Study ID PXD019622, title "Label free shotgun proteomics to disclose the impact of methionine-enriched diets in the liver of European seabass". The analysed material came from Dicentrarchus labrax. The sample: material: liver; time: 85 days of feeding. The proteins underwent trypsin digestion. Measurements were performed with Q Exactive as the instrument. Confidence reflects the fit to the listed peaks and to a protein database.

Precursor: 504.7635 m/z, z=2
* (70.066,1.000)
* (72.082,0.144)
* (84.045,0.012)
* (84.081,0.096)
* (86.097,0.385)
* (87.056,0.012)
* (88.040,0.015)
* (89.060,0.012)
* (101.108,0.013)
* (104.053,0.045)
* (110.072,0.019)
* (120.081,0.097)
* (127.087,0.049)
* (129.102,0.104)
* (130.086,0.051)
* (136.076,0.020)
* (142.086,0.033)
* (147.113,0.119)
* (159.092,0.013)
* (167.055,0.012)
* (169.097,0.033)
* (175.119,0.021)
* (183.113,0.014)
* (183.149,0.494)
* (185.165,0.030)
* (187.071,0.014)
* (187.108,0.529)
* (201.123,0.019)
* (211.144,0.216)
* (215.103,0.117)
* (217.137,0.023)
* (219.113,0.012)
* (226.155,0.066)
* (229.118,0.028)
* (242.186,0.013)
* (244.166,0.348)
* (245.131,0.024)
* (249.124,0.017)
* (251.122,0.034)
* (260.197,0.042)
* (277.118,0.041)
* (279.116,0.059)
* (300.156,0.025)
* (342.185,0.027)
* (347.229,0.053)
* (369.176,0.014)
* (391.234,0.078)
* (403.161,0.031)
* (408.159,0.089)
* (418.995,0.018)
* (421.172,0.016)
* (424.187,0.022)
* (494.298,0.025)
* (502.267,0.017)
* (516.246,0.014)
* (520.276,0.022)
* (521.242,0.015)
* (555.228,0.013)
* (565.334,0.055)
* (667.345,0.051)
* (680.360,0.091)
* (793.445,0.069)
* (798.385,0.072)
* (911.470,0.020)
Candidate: PLMFEFPK (prob. 99%)
Formula: C50H73N9O11S | Precursor mass error: -2.6 ppm | Cleavages seen: 7 of 7 | Protein: Alpha glucosidase 2 (gaa2, A0A8C4NY26) | Location: 761-768 | Measured neutral mass: 1007.512 Da | Residues the ladder does not order: none
Ion assignments:
* (70.066,1.000) "Imm-P"
* (72.082,0.144) "unassigned"
* (84.045,0.012) "Imm-E-H2O"
* (84.081,0.096) "Imm-K-NH3"
* (86.097,0.385) "Imm-L/I"
* (87.056,0.012) "unassigned"
* (88.040,0.015) "unassigned"
* (89.060,0.012) "unassigned"
* (101.108,0.013) "Imm-K"
* (104.053,0.045) "Imm-M"
* (110.072,0.019) "unassigned"
* (120.081,0.097) "Imm-F"
* (127.087,0.049) "unassigned"
* (129.102,0.104) "y1-H2O"
* (130.086,0.051) "y1-NH3"
* (136.076,0.020) "unassigned"
* (142.086,0.033) "unassigned"
* (147.113,0.119) "y1"
* (159.092,0.013) "unassigned"
* (167.055,0.012) "unassigned"
* (169.097,0.033) "unassigned"
* (175.119,0.021) "unassigned"
* (183.113,0.014) "unassigned"
* (183.149,0.494) "a2"
* (185.165,0.030) "unassigned"
* (187.071,0.014) "unassigned"
* (187.108,0.529) "unassigned"
* (201.123,0.019) "unassigned"
* (211.144,0.216) "b2"
* (215.103,0.117) "unassigned"
* (217.137,0.023) "internal LM-CO"
* (219.113,0.012) "unassigned"
* (226.155,0.066) "y2-H2O"
* (229.118,0.028) "unassigned"
* (242.186,0.013) "unassigned"
* (244.166,0.348) "y2"
* (245.131,0.024) "internal LM"
* (249.124,0.017) "internal FE-CO"
* (251.122,0.034) "internal MF-CO"
* (260.197,0.042) "unassigned"
* (277.118,0.041) "internal FE"
* (279.116,0.059) "internal MF"
* (300.156,0.025) "unassigned"
* (342.185,0.027) "b3"
* (347.229,0.053) "unassigned"
* (369.176,0.014) "unassigned"
* (391.234,0.078) "y3"
* (403.161,0.031) "unassigned"
* (408.159,0.089) "internal MFE"
* (418.995,0.018) "unassigned"
* (421.172,0.016) "unassigned"
* (424.187,0.022) "internal FEF"
* (494.298,0.025) "unassigned"
* (502.267,0.017) "y4-H2O"
* (516.246,0.014) "unassigned"
* (520.276,0.022) "y4"
* (521.242,0.015) "internal LMFE"
* (555.228,0.013) "internal MFEF"
* (565.334,0.055) "unassigned"
* (667.345,0.051) "y5"
* (680.360,0.091) "unassigned"
* (793.445,0.069) "unassigned"
* (798.385,0.072) "y6"
* (911.470,0.020) "y7"